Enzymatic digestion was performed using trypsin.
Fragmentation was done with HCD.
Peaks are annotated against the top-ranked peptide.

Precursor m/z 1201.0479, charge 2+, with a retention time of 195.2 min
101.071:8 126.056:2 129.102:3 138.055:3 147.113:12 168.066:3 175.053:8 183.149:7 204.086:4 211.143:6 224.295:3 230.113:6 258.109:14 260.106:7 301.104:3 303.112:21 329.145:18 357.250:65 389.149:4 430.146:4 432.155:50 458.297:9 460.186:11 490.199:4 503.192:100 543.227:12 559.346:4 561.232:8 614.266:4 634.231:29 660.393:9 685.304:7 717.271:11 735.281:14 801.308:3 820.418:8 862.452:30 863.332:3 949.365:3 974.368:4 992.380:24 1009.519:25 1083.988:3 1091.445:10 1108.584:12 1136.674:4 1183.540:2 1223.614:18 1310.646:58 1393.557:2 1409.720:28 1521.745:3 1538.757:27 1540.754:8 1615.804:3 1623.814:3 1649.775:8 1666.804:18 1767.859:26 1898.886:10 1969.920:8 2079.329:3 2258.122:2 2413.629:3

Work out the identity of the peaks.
{"immonium Q": 101.07, "y1-H2O": 129.10, "y1": 147.11, "b1": 175.05, "PI-CO internal": 183.15, "PI internal": 211.14, "TQ internal": 230.11, "QE internal": 258.11, "b2": 303.11, "QEA internal": 329.15, "y3": 357.25, "b3": 432.16, "y4": 458.30, "QEAM internal": 460.19, "MTQE internal": 490.20, "b4": 503.19, "y5": 559.35, "b5": 634.23, "y6": 660.39, "b6-H2O": 717.27, "b6": 735.28, "y8": 862.45, "b7": 863.33, "b8-H2O": 974.37, "b8": 992.38, "y9": 1009.52, "b9": 1091.45, "y10": 1108.58, "y11": 1223.61, "y12": 1310.65, "y13": 1409.72, "y14": 1538.76, "y15-NH3": 1649.78, "y15": 1666.80, "y16": 1767.86}

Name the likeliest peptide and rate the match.
[Carbamyl]-MQEAMTQEVSDVFSDTTTPIK [0.99]

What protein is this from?
Vinculin (VCL, P18206), residues 587 to 607.

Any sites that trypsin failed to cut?
Count: 0.

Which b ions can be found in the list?
b1, b2, b3, b4, b5, b6, b7, b8 and b9.

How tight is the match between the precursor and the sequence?
We calculate m/z 1201.0485, so the error is -0.5 ppm.